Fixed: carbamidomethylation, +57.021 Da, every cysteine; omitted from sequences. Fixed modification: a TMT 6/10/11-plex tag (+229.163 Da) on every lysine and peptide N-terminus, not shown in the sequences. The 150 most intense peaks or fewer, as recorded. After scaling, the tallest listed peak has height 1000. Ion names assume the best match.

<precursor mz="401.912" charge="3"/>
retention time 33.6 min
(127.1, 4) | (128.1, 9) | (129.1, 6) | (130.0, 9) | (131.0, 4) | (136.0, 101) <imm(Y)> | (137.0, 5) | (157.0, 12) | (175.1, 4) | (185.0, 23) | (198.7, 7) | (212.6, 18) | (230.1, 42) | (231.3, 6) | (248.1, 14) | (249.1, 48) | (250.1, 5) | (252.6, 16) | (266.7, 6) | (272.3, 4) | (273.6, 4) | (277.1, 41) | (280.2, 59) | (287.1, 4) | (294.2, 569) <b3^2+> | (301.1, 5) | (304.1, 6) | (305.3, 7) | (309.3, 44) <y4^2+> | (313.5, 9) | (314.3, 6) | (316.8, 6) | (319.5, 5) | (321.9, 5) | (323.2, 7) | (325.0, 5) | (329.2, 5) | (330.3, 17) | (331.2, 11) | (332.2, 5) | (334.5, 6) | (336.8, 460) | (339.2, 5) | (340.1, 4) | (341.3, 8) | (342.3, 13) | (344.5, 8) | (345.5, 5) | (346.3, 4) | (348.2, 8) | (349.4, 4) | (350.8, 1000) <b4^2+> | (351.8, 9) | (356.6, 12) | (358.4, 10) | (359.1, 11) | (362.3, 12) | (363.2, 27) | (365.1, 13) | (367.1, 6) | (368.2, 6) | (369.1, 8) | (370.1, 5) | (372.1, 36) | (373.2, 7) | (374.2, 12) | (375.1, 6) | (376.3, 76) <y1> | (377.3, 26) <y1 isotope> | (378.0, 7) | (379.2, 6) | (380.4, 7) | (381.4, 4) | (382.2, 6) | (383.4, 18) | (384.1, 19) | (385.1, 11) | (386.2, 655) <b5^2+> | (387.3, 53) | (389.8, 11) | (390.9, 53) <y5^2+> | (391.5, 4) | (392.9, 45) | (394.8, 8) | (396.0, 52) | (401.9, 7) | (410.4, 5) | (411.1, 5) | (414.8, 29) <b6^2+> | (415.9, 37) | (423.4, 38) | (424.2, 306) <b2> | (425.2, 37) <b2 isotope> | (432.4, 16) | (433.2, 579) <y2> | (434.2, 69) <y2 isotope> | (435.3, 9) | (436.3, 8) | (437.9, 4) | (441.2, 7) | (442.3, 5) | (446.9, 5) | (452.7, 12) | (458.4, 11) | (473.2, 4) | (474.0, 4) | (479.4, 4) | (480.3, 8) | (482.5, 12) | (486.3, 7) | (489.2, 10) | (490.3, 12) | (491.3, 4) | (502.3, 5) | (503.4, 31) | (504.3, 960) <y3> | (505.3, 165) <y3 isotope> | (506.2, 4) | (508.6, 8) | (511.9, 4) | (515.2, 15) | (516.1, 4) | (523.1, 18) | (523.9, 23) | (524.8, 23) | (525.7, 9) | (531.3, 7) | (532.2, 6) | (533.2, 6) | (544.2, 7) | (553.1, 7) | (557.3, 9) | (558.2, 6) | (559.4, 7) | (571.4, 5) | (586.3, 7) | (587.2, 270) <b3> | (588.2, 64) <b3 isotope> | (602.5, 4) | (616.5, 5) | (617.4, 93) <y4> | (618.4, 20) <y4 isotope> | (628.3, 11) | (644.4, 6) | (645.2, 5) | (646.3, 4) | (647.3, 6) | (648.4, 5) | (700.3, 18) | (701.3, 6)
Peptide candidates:
#1 GHYLAGK	confident
Molecular formula: C50[13C]8H92N12[15N]2O13
Theoretical neutral mass: 1202.7177 Da
Cleavages seen: 5 of 6
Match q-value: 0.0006
Source protein: Nebulin (Neb, A0A571BF58)
Protein positions: 5228-5234
Order not shown by the fragments: G1-H2

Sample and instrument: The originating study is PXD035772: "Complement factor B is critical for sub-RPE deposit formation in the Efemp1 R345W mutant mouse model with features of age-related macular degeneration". The sample was taken from Mus musculus. The proteins had been digested by trypsin. Acquisition: CID on Orbitrap Fusion Lumos. The fragment scans are low resolution (about ±0.5 m/z).